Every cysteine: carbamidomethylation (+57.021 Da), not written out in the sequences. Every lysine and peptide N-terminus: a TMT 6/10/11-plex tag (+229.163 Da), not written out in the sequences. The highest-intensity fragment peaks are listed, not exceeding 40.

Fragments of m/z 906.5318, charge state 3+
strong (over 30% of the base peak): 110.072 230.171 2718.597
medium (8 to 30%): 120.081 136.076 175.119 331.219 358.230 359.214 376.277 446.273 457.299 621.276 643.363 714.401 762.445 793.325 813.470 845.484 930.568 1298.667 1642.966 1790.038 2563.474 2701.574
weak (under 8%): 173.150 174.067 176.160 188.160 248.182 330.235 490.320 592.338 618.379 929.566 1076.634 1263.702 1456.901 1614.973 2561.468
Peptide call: QVGEAVATLKGEFPTLQNK (very high)
Formula: C114[13C]12H208N27[15N]3O35
Monoisotopic mass: 2716.5732 Da
Backbone bonds with an ion: 10 of 18
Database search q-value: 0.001
Protein's organism: Homo sapiens
Neutral mass: 2716.574 Da
Assigned peaks:
y1: 376.277
y2: 490.320
y3: 618.379
y6: 929.566
y7: 1076.634
b1: 358.230
b2: 457.299
b4: 643.363
b5: 714.401
b6: 813.470
a1: 330.235
Imm-F: 120.081
cleaved tag: 230.171

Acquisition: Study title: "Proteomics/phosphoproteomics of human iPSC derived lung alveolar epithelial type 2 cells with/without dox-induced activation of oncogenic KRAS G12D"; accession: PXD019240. Species of origin: Homo sapiens. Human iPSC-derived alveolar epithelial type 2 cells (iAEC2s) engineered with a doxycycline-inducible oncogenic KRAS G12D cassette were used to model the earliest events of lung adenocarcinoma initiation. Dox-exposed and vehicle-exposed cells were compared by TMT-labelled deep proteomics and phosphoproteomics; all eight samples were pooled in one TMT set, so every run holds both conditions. Experimental condition: strain: iPSC line with NKX2-1 GFP and SFTPC tdTomato reporters; material: iPSC-derived alveolar epithelial type 2 cells; genotype: doxycycline-inducible KRAS G12D in AAVS1; extract: whole proteome; tmt mix: doxycycline vs vehicle. The proteins were cleaved with trypsin. What were the spectra measured on? Q Exactive HF-X. The peak lists were processed by MaxQuant, which moves fragments of known charge to their 1+ m/z.